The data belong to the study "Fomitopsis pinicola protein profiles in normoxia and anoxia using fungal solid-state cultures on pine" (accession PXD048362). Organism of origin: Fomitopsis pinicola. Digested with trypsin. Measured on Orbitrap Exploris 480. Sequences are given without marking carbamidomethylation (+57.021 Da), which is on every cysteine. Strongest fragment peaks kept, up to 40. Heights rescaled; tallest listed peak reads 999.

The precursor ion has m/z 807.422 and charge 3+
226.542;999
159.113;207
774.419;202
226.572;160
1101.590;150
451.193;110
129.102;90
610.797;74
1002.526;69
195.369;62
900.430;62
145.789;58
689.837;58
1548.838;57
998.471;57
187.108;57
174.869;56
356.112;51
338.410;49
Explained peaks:
129.102	y1-H2O
159.113	a2
187.108	b2
451.193	y4
610.797	b12^2
774.419	y7
1002.526	y9
1101.590	y10
First choice: SVDASKFSVGQNVVVEPLISCGK
Assignment confidence: 90%
Chemical formula: C105H174N28O35S
Monoisotopic mass: 2419.2417 Da
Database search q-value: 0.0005
Protein match: Enoyl reductase (ER) domain-containing protein (FOMPIDRAFT_1116715, S8EJ12)
Position in protein: 80-102